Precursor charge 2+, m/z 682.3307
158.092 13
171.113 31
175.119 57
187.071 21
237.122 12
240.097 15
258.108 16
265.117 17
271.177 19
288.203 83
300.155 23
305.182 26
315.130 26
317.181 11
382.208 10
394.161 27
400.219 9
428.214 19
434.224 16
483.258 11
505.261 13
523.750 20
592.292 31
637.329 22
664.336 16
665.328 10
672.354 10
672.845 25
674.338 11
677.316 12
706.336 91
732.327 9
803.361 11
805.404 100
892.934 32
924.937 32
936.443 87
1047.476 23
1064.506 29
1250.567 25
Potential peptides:
1) LGEQMVNSAEGTK, 99%
Chemical formula: C55H94N16O22S
Theoretical neutral mass: 1362.6449 Da
Matched intensity: 58%
Cleavages seen: 10 of 12
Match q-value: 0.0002
Measured neutral mass: 1362.647 Da
Identified fragments:
- 171.11: b2
- 187.07: GE internal
- 240.10: EQ-H2O internal
- 258.11: EQ internal
- 300.16: b3
- 305.18: y3
- 315.13: GEQ internal
- 400.22: a4
- 428.21: b4
- 434.22: y4
- 505.26: y5
- 523.75: y10-H2O²⁺
- 592.29: y6
- 706.34: y7
- 805.40: y8
- 936.44: y9
- 1047.48: y10-NH3
- 1064.51: y10
- 1250.57: y12

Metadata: The sample comes from Nicotiana benthamiana. Sample details: material: leaf; treatment: AZD-8055 (TOR inhibitor); dose: 10 µM. Protease: trypsin. Which instrument and fragmentation? Q Exactive and HCD.